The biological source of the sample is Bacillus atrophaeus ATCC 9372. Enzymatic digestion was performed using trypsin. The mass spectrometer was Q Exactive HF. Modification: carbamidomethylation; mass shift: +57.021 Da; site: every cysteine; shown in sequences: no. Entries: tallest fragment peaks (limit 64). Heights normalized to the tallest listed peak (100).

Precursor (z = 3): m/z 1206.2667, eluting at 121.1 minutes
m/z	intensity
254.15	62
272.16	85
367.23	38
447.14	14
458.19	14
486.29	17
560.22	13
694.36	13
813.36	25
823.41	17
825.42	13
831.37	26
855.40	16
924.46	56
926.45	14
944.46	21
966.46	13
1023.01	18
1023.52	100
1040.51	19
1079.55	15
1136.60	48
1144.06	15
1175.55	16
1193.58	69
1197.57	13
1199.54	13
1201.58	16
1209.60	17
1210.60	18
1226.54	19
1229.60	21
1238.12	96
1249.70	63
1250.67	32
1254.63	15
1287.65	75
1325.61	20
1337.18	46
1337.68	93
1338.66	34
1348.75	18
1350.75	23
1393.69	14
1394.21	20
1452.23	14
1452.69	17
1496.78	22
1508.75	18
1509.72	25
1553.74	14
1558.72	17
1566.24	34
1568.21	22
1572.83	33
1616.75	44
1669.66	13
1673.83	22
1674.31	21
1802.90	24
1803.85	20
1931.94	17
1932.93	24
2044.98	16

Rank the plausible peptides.
1) GITLTDDDIVVGMEILEDDSHVLIVTENGYGKR - 0.90

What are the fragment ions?
694.36 (y6); 823.41 (y7); 924.46 (y8); 1023.52 (y9); 1136.60 (y10); 1249.70 (y11); 1348.75 (y12); 1572.83 (y14); 1802.90 (y16); 1931.94 (y17); 1023.01 (y18^2); 1079.55 (y19^2); 1144.06 (y20^2); 1209.60 (y21^2); 1238.12 (y22^2); 1287.65 (y23^2); 1337.18 (y24^2); 1508.75 (y27^2); 1566.24 (y28^2); 272.16 (b3); 486.29 (b5); 831.37 (b8); 944.46 (b9); 2044.98 (b19); 1229.60 (y22-17^2); 254.15 (b3-18); 367.23 (b4-18); 813.36 (b8-18); 926.45 (b9-18); 1175.55 (b22-18^2); 447.14 (internal-TDDD); 1337.68 (y24^2 M+1); 1932.93 (y17 M+1)

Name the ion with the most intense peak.
The ion observed at m/z 1023.52 is y9. It represents the last 9 residues (VTENGYGKR), charge 1+.

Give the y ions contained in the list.
y6, y7, y8, y9, y10, y11, y12, y14, y16, y17, y18, y19, y20, y21, y22, y23, y24, y27 and y28.

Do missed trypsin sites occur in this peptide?
No cut occurred after K32, so the count is 1.

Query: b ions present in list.
b3, b5, b8, b9 and b19.